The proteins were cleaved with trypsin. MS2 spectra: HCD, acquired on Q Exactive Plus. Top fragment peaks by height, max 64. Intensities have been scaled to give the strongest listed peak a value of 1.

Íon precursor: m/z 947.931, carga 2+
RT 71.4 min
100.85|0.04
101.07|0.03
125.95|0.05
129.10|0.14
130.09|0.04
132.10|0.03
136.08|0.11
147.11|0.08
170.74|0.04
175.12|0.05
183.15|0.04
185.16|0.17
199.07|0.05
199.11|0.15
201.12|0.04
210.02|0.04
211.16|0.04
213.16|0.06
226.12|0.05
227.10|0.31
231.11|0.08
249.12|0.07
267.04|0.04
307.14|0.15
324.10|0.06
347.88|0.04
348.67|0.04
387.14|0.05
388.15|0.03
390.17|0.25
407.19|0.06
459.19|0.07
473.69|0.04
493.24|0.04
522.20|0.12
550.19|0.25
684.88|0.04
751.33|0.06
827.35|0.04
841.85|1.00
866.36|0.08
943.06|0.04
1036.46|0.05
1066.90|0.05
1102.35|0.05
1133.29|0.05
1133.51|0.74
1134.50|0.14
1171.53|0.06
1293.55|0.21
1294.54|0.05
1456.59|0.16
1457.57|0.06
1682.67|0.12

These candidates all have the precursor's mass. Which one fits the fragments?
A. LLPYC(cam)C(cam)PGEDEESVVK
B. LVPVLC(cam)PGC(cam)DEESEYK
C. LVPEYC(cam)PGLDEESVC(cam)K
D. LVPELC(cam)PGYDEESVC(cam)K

C fits best. Matching the b and y ions to the spectrum gives 1 for A, 3 for B, 10 for C and 8 for D.

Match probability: 0.99
Peak identities:
y1-H2O	129.10
y1-NH3	130.09
Imm-Y	136.08
y1	147.11
a2	185.16
int(PE-CO)	199.11
b2	213.16
int(PE)	227.10
y2	307.14
int(YC(cam))	324.10
int(PEY)	390.17
y4	493.24
int(PEYC(cam))	550.19
y6	751.33
y14++	841.85
y7	866.36
y9	1036.46
y10	1133.51
y11	1293.55